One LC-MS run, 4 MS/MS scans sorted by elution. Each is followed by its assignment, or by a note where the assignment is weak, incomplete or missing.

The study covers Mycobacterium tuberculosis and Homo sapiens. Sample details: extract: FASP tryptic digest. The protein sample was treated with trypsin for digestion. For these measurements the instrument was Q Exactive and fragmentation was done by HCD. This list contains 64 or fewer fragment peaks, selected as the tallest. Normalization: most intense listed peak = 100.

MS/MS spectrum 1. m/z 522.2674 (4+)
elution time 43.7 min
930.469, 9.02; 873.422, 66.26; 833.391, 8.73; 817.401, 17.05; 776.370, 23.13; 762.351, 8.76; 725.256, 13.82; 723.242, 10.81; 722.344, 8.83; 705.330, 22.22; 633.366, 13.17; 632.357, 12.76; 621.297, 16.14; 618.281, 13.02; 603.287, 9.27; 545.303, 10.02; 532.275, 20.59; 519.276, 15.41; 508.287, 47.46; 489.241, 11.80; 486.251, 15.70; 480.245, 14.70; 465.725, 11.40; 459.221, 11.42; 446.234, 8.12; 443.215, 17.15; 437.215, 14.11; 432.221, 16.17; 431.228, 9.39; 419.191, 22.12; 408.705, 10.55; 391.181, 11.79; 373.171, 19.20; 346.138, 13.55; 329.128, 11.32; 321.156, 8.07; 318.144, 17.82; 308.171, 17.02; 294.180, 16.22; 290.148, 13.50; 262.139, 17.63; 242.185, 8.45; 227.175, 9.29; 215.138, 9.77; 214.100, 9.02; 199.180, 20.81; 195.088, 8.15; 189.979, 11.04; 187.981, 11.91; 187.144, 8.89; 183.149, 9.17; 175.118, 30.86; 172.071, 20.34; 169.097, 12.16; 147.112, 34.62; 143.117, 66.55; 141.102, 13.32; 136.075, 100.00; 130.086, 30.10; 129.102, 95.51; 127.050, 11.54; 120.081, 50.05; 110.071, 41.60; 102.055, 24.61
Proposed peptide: TITGDC(+57.02)NNRRKPALGAAN(+0.98)R
P(correct): 50%
Competing matches: none
Observed mass: 2085.040 Da
Interpreted peaks:
m/z 175.118: y1
m/z 432.221: y4
m/z 290.148: y2
m/z 489.241: y5
m/z 215.138: b2
m/z 187.144: a2

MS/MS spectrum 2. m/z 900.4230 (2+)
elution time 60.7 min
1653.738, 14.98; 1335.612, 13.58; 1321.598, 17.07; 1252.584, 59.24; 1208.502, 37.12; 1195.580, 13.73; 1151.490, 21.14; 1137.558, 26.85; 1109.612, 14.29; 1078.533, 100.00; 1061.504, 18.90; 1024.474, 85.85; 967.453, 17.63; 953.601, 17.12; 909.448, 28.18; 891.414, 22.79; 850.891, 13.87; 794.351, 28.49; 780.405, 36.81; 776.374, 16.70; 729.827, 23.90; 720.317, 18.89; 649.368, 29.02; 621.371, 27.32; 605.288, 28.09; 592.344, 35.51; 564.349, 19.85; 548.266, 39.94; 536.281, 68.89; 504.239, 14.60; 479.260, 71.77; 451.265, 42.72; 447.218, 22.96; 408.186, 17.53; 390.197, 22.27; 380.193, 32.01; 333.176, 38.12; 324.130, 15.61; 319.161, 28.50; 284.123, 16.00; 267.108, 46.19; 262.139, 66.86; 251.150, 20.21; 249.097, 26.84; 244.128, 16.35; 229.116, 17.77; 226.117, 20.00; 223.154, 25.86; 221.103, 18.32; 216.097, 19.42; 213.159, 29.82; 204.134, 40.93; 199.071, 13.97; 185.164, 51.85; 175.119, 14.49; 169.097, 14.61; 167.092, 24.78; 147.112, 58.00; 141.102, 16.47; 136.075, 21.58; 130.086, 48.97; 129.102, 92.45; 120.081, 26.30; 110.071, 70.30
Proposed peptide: VIEHIME(+57.02)DLDTNADK
P(correct): 40%
Competing matches: VIEHIM(+57.02)EDLDTNADK [35%]
Observed mass: 1798.831 Da
Interpreted peaks, taking the likeliest candidate:
m/z 129.102: y1-H2O
m/z 1024.474: b8
m/z 479.260: b4
m/z 110.071: immonium H
m/z 262.139: y2
m/z 1252.584: b10
m/z 147.112: y1
m/z 185.164: a2
m/z 130.086: y1-NH3
m/z 267.108: EH internal
m/z 451.265: a4
m/z 548.266: y5
m/z 333.176: y3
m/z 1208.502: y10
m/z 592.344: b5
m/z 380.193: IEH internal
m/z 213.159: b2
m/z 794.351: y13++
m/z 909.448: b7
m/z 1137.558: b9
m/z 249.097: EH-H2O internal
m/z 223.154: HI-CO internal
m/z 729.827: y12++
m/z 447.218: y4
m/z 251.150: HI internal
m/z 564.349: a5
m/z 216.097: TN internal
m/z 229.116: DL internal
m/z 1321.598: y11
m/z 776.374: y7
m/z 244.128: y2-H2O
m/z 1653.738: b14
m/z 850.891: y14++
m/z 1335.612: b11-H2O

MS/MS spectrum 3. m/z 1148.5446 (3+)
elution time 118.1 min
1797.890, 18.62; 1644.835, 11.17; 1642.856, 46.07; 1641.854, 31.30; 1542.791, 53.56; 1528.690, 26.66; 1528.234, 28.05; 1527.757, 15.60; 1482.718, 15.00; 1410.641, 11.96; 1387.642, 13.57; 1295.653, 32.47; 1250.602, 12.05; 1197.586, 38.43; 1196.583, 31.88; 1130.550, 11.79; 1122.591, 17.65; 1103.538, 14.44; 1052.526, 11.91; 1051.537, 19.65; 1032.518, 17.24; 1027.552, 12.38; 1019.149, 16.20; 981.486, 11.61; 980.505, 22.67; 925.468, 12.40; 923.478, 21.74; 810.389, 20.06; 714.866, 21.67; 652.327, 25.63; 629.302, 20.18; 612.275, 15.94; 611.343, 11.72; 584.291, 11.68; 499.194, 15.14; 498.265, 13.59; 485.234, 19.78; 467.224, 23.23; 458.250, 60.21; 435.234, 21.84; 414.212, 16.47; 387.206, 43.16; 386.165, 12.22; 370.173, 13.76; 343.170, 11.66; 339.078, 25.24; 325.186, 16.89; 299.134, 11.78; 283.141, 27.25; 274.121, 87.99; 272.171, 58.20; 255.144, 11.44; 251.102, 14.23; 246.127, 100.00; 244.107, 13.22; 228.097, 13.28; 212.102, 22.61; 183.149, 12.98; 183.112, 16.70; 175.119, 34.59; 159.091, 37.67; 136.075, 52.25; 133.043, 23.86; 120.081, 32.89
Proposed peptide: no reliable match
Observed mass: 3442.612 Da

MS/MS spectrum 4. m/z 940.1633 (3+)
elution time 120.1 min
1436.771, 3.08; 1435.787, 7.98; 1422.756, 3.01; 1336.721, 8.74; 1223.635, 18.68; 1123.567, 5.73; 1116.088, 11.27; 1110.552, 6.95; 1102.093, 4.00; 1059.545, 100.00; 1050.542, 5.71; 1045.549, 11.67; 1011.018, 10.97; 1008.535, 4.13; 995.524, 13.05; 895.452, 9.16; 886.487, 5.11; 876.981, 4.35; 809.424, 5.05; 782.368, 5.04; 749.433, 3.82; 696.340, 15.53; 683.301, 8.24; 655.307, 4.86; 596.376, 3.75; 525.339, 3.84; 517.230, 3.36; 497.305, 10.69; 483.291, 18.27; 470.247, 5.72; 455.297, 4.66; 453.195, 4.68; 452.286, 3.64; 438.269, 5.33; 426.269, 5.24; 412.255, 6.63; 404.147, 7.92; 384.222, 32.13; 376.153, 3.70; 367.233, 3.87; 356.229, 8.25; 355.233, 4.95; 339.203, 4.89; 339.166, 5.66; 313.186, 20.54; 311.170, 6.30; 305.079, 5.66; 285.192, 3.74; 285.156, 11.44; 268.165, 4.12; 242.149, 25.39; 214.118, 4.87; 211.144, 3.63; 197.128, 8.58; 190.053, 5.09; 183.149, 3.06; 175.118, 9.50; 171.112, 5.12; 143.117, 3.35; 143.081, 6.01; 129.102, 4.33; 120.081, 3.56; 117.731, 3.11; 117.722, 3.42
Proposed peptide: (+57.02)-LAVNM(+15.99)VPFPRLHFFMPGFAPLTSR
P(correct): 30%
Competing matches: none
Observed mass: 2817.468 Da
Interpreted peaks:
m/z 1059.545: y18++
m/z 242.149: b2
m/z 1223.635: y11
m/z 285.156: AVN internal
m/z 1011.018: y17++
m/z 175.118: y1
m/z 1123.567: b19++
m/z 1050.542: y18-H2O++
m/z 171.112: b1
m/z 120.081: immonium F
m/z 143.117: a1